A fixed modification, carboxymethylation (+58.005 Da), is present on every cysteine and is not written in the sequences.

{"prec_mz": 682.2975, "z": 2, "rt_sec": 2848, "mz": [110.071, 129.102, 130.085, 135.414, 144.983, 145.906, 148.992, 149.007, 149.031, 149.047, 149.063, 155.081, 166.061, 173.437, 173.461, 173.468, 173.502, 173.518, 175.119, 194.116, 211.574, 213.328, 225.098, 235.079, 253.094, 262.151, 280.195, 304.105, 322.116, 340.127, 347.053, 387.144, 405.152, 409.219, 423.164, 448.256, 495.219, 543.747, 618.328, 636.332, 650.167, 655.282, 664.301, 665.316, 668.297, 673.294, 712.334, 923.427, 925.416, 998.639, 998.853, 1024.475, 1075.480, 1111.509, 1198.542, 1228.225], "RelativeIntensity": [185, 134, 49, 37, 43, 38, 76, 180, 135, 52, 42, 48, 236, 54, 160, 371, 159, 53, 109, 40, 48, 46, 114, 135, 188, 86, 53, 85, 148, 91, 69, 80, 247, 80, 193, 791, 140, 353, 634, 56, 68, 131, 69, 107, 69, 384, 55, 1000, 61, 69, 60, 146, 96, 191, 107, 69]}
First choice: [Formyl]-HSSTPNSSEFSR, 0.90
Modified residues: formylation on the N-terminus | Monoisotopic mass: 1362.5800 Da | Error: +0.3 ppm | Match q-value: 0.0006 | From protein: Protein SREK1IP1 (SREK1IP1, Q8N9Q2) | Taxon: Homo sapiens | Measured neutral mass: 1362.580 Da | Stretches of unproven order: P5-N6, S7-E9
Identified fragments: 175.119 y1, 262.151 y2, 409.219 y3, 712.334 y6, 923.427 y8, 1024.475 y9, 1111.509 y10, 1198.542 y11, 166.061 b1, 253.094 b2, 340.127 b3, 235.079 b2-H2O, 322.116 b3-H2O, 423.164 b4-H2O, 405.152 b8-NH3^2, 225.098 a2, 673.294 parent-H2O^2, 110.071 imm H

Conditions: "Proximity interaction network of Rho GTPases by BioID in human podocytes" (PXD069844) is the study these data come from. This one is from Homo sapiens. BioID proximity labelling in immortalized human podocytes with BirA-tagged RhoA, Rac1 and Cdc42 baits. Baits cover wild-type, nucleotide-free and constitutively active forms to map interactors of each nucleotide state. Experimental condition: material: immortalized podocytes, streptavidin pulldown. The proteins were cleaved with trypsin. What were the spectra measured on? Orbitrap Fusion.